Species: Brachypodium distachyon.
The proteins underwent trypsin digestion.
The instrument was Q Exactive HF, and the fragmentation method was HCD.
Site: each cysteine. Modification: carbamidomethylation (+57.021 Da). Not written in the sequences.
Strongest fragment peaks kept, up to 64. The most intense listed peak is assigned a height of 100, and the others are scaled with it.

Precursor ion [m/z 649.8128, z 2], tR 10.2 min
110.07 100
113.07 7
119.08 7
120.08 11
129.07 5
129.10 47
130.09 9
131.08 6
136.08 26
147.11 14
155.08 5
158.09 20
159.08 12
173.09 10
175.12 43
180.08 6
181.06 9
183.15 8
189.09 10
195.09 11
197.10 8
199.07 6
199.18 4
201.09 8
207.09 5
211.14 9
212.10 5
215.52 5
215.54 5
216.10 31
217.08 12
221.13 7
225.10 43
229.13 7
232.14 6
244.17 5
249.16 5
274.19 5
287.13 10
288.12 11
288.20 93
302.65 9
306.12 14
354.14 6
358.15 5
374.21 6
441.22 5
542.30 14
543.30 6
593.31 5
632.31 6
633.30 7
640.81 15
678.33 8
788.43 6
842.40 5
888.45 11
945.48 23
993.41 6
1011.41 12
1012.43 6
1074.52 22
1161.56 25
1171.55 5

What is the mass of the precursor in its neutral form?
Taking the proton mass 1.00728 off the m/z and then multiplying by 2 gives 1297.611 Da.

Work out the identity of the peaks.
y1 +R at 175.12, y2 +I at 288.20, y6 at 678.33, y8 +PI at 888.45, y9 +G at 945.48, y10 +E at 1074.52, y11 +S at 1161.56, b2 +HS at 225.10, b3 +E at 354.14, b10 at 1011.41, y1-NH3 at 158.09, b2-H2O at 207.09, b10-H2O at 993.41, a2 at 197.10, parent-H2O^2+ at 640.81, int GP at 155.08, int PI-CO at 183.15, int SE-CO at 189.09, int SE-H2O at 199.07, int PI at 211.14, int SE at 217.08, immonium H at 110.07

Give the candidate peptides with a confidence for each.
  HSEGPISGMDIR, 0.99

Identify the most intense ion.
The ion observed at m/z 110.07 is immonium H. It represents the immonium ion of histidine.

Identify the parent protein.
Amine oxidase (LOC100845872, I1IWH5), residues 428 to 439.